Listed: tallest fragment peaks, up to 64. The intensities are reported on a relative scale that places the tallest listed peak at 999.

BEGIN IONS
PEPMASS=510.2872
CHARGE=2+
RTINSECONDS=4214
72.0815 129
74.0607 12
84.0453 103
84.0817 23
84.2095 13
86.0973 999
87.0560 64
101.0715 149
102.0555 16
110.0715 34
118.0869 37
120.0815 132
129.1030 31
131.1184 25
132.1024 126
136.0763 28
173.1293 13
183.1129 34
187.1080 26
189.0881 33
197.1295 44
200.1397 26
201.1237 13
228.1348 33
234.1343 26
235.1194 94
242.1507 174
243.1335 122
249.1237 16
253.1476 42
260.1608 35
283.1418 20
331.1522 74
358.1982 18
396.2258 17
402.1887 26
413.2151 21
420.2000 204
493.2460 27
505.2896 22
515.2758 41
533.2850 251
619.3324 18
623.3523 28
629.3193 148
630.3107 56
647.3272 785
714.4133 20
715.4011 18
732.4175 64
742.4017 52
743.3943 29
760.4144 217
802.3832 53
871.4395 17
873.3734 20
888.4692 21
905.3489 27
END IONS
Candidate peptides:
  HPNALNLQL: 0.99
Chemical formula: C45H74N14O13
Error: +3.8 ppm
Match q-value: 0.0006
Protein: Anaphase-promoting complex subunit 1 (ANAPC1, Q9H1A4)
Location: 31-39
Neutral mass: 1018.560 Da
Peaks accounted for: Imm-Q-NH3 = 84.05, Imm-L/I = 86.10, Imm-N = 87.06, Imm-Q = 101.07, Imm-H = 110.07, y1 = 132.10, int LN-CO = 200.14, int LN = 228.13, b2 = 235.12, y2-H2O = 242.15, y2-NH3 = 243.13, y2 = 260.16, int PNA = 283.14, b3-H2O = 331.15, int PNAL = 396.23, b4-H2O = 402.19, int NALN = 413.22, b4 = 420.20, a5 = 505.29, b5-H2O = 515.28, b5 = 533.29, a6 = 619.33, int PNALNL = 623.35, b6-H2O = 629.32, b6 = 647.33, a7 = 732.42, b7-H2O = 742.40, b7 = 760.41, b8-NH3 = 871.44, b8 = 888.47

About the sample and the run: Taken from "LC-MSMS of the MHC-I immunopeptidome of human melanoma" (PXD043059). Source organism: Homo sapiens. The sample: extract: MHC class I immunoprecipitated peptides. Peptides analyzed as is, no protease digest. Instrument | orbitrap.